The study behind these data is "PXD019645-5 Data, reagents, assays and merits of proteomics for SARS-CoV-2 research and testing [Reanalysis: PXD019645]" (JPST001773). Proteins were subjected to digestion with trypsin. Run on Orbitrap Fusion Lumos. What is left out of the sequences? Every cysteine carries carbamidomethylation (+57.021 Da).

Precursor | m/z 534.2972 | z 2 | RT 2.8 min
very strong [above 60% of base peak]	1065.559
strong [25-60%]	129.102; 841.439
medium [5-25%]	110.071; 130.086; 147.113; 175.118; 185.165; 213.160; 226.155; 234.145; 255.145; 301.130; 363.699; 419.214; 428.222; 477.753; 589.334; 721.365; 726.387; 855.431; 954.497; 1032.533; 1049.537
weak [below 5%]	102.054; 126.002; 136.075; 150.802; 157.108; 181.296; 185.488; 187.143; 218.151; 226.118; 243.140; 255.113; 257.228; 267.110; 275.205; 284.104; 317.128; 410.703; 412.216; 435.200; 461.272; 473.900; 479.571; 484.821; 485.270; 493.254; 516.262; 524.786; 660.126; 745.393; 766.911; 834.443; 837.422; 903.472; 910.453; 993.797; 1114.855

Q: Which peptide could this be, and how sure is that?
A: IVEHQNLSK (0.99)

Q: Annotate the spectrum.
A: 102.054: imm E | 110.071: imm H | 129.102: y1-H2O | 130.086: y1-NH3 | 147.113: y1 | 185.165: a2 | 213.160: b2 | 234.145: y2 | 363.699: y6(2+) | 419.214: y7-H2O(2+) | 428.222: y7(2+) | 461.272: y4 | 477.753: y8(2+) | 493.254: internal-HQNL | 589.334: y5 | 721.365: b6 | 726.387: y6 | 834.443: b7 | 837.422: y7-H2O | 855.431: y7 | 903.472: b8-H2O | 954.497: y8

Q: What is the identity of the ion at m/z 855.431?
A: The ion y7 gives the peak at m/z 855.431; it corresponds to the last 7 residues (EHQNLSK), charge 1+.

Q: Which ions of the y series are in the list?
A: y1, y2, y4, y5, y6, y7 and y8.